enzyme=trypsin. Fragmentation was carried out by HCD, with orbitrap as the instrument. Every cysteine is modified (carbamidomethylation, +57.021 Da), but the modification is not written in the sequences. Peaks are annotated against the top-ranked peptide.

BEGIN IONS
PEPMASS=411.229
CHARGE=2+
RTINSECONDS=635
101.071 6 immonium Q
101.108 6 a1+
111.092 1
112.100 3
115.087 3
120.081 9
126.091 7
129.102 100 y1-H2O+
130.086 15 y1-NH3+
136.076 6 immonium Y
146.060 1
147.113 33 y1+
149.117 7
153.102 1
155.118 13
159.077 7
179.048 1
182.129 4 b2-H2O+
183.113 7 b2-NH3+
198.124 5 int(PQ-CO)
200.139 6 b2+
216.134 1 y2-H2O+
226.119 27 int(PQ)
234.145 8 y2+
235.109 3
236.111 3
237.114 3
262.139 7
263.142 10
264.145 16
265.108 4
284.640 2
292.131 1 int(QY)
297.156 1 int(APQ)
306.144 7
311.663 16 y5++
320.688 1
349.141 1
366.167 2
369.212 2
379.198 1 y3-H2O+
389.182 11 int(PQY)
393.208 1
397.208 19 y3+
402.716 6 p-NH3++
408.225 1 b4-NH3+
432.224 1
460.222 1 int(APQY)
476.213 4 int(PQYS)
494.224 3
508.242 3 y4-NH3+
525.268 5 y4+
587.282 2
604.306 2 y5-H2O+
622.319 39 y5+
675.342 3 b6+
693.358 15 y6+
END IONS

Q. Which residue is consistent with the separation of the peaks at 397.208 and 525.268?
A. Subtraction gives 128.060, which matches the residue mass of glutamine (Q) (128.059).

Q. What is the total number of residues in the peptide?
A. 7 residues.

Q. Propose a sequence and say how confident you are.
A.
  KAPQYSK, secure, 99%